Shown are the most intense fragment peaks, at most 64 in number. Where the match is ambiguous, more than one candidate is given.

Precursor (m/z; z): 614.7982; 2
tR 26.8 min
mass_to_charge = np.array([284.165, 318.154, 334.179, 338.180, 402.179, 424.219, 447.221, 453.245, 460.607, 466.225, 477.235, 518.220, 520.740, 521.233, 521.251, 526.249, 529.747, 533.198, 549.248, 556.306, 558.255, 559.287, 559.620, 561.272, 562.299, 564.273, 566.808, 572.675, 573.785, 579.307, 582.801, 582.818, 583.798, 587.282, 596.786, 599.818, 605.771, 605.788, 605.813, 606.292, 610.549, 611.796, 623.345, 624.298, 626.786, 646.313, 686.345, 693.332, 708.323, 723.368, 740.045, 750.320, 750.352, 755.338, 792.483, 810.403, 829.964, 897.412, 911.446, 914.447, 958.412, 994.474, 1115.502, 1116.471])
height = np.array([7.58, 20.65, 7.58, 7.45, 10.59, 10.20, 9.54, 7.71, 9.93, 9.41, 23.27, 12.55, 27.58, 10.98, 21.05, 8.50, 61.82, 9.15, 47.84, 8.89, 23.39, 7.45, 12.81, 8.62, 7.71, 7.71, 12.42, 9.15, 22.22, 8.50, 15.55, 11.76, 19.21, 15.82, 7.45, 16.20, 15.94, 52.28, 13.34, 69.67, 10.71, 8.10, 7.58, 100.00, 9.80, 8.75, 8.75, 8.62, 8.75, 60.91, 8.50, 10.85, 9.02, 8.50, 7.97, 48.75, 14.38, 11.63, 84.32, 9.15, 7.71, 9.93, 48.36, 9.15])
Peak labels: y6 (624.30) | y9 (911.45) | precursor-NH3(2+) (606.29) | y10(2+) (529.75) | y7 (723.37) | precursor-H2O(2+) (605.79) | y8 (810.40) | y11 (1115.50) | y11-H2O(2+) (549.25) | y10-H2O(2+) (520.74) | y11(2+) (558.26) | y5 (477.24) | b3 (318.15) | b6-H2O (587.28) | precursor-CH4SO(2+) (582.80) | y10-NH3(2+) (521.23) | y9-H2O(2+) (447.22) | int. SVF (334.18)
Interpretation: IGM(+15.99)TSVFSADGK [confident, 99%]
Formula: C52H85N13O19S; Monoisotopic mass: 1227.5805 Da; Share of listed intensity explained: 60%; Backbone bonds with an ion: 7 of 11; Measured neutral mass: 1227.582 Da

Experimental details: The peptides come from proteins digested with trypsin. Mass spectrometer: timsTOF Pro.